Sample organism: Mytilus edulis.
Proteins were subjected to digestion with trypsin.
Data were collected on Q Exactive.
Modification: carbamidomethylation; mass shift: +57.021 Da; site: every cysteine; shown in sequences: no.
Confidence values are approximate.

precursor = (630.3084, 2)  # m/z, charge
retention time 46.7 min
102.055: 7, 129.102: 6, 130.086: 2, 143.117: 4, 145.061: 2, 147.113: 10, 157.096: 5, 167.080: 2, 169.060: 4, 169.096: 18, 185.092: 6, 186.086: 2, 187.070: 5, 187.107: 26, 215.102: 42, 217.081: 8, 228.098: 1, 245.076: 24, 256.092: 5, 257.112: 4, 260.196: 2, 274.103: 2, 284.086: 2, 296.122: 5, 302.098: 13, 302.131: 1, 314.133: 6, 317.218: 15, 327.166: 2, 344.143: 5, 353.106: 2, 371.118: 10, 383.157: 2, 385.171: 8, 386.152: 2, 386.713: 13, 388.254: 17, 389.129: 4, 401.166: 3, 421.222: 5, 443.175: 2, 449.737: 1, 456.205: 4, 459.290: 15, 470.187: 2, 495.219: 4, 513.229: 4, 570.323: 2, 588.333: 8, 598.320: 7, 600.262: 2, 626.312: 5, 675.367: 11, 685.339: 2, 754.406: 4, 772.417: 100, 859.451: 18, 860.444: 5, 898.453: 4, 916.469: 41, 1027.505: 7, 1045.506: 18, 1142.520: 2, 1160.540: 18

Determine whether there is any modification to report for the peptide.
No modification to report.

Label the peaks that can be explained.
y(8) = 772.417, b(2) = 215.102, y(10) = 916.469, a(2) = 187.107, int. DE = 245.076, y(9) = 859.451, y(12) = 1160.540, y(11) = 1045.506, y(4) = 388.254, y(5) = 459.290, y(3) = 317.218, int. DEG = 302.098, y(8)^2 = 386.713, y(7) = 675.367, y(1) = 147.113, int. PSEA = 385.171, int. SE = 217.081, y(6) = 588.333, E immonium = 102.055, y(11)-H2O = 1027.505, int. SP = 185.092, y(1)-H2O = 129.102, int. PSE = 314.133, int. EGS-H2O = 256.092, int. PSE-H2O = 296.122, y(9)-H2O^2 = 421.222, b(3) = 344.143, int. EG = 187.070, int. SP-CO = 157.096, int. DEGS = 389.129, int. PSEAA = 456.205, y(10)-H2O = 898.453, int. EG-H2O = 169.060, y(8)-H2O = 754.406, int. PSEAAG = 513.229, b(4) = 401.166, int. SP-H2O = 167.080, y(12)-H2O = 1142.520, b(4)-H2O = 383.157, int. GS = 145.061, y(2) = 260.196, int. EGS = 274.103, y(1)-NH3 = 130.086, int. DEG-H2O = 284.086, b(5)-H2O = 470.187, y(6)-H2O = 570.323, y(10)-H2O^2 = 449.737

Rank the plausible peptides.
VDEGSPSEAAGLK (very high)